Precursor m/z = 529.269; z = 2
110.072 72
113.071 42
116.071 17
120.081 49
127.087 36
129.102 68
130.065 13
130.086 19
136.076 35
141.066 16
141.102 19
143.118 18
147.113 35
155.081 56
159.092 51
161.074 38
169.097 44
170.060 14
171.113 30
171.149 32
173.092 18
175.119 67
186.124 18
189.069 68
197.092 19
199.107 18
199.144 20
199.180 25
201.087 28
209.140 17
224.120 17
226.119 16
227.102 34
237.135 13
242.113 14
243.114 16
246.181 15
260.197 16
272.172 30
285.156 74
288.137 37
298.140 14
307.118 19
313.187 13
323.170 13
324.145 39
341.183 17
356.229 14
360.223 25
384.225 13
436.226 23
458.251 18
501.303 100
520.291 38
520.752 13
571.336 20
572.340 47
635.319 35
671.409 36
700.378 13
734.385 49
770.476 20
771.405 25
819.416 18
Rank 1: WHVDTMLR, secure, 99%
Formula: C47H72N14O12S | From protein: AP-1 complex subunit gamma (NCU04121, Q1K7M9) | Residues: 422-429 | Taxon: Neurospora crassa
Fragment annotation: immonium H 110.072, y1 175.119, immonium W 159.092, y6 734.385, b2 324.145, y4 520.291, y5 635.319, y7²⁺ 436.226, precursor-NH3²⁺ 520.752

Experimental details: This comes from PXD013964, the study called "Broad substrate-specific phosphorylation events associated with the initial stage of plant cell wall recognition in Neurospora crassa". Derived from Neurospora crassa. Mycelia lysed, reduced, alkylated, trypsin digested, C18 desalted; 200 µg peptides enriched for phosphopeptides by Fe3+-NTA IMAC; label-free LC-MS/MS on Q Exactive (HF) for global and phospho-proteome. The digest was prepared with trypsin.